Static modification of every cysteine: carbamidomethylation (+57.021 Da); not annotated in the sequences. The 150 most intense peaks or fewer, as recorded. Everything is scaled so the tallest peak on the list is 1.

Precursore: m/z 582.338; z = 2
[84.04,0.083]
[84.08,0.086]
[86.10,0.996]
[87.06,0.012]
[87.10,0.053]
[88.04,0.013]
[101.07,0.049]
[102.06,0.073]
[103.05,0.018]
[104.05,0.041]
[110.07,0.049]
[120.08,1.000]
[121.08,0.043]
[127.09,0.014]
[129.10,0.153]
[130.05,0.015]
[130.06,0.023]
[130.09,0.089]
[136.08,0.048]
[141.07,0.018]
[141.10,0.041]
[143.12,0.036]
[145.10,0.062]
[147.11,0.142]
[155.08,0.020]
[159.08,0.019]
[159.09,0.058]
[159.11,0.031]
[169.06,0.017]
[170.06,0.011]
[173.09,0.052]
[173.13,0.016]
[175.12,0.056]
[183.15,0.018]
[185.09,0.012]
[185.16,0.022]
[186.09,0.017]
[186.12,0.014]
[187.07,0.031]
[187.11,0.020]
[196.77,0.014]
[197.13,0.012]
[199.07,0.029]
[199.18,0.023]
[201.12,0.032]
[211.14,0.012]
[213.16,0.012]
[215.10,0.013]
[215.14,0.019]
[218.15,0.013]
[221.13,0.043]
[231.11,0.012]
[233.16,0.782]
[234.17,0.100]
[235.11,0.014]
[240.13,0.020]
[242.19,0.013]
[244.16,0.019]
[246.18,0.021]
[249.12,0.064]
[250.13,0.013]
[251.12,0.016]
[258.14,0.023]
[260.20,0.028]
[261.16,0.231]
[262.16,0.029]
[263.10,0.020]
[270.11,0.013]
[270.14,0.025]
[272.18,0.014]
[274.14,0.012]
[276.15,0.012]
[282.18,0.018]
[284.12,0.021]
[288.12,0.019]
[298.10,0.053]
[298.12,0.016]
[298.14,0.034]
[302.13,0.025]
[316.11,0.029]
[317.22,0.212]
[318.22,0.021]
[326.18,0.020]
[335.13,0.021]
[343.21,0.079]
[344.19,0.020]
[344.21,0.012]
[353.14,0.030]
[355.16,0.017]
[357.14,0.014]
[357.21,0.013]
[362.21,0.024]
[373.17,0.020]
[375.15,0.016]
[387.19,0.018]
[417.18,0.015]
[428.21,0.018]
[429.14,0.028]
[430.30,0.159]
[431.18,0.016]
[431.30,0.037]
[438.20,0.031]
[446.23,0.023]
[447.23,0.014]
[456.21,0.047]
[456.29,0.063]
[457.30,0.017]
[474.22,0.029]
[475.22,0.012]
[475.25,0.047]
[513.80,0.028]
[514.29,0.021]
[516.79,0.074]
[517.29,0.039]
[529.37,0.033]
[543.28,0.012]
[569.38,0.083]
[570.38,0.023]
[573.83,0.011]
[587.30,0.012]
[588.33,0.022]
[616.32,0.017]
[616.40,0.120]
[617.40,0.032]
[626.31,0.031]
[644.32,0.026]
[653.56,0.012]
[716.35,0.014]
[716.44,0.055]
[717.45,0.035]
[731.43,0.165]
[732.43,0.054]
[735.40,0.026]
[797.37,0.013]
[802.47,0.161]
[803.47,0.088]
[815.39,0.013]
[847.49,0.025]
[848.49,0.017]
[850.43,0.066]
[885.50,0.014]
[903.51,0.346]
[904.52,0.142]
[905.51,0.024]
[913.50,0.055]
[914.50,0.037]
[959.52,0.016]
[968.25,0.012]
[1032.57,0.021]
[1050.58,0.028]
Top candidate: LFTADSVIGLK
Reliability: 99%
Molecular formula: C54H90N12O16
Theoretical neutral mass: 1162.6598 Da
Explained intensity: 71%
Taxon: Dicentrarchus labrax
Neutral mass: 1162.661 Da
Order not shown by the fragments: none
Explained peaks:
84.08	imm K-NH3
86.10	imm L/I
87.10	imm L/I isotope
88.04	imm D
120.08	imm F
121.08	imm F isotope
129.10	y1-H2O
130.09	y1-NH3
145.10	internal TA-CO
147.11	y1
155.08	internal TA-H2O
159.08	internal AD-CO
159.11	internal SV-CO
173.09	internal TA
185.16	internal VI-CO
187.07	internal AD
187.11	internal SV
213.16	internal VI
221.13	internal FT-CO
231.11	internal FT-H2O
233.16	a2
234.17	a2 isotope
242.19	y2-H2O
249.12	internal FT
250.13	internal FT isotope
260.20	y2
261.16	b2
262.16	b2 isotope
270.11	internal TAD-H2O
284.12	internal DSV-H2O
288.12	internal TAD
302.13	internal DSV
317.22	y3
318.22	y3 isotope
344.19	b3-H2O
357.21	y7-H2O²⁺
362.21	b3
373.17	internal ADSV
375.15	internal TADS
430.30	y4
431.30	y4 isotope
516.79	y10-H2O²⁺
517.29	y10-H2O²⁺ isotope
529.37	y5
616.40	y6
617.40	y6 isotope
716.35	b7-H2O
731.43	y7
732.43	y7 isotope
802.47	y8
803.47	y8 isotope
885.50	y9-H2O
903.51	y9
904.52	y9 isotope
905.51	y9 2nd isotope
1032.57	y10-H2O
1050.58	y10

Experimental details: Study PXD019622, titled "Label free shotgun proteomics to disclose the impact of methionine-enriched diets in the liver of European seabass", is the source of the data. Derived from Dicentrarchus labrax. Recorded for this sample: material: liver; time: 85 days of feeding. Proteins were subjected to digestion with trypsin. Tandem mass spectra were obtained on Q Exactive.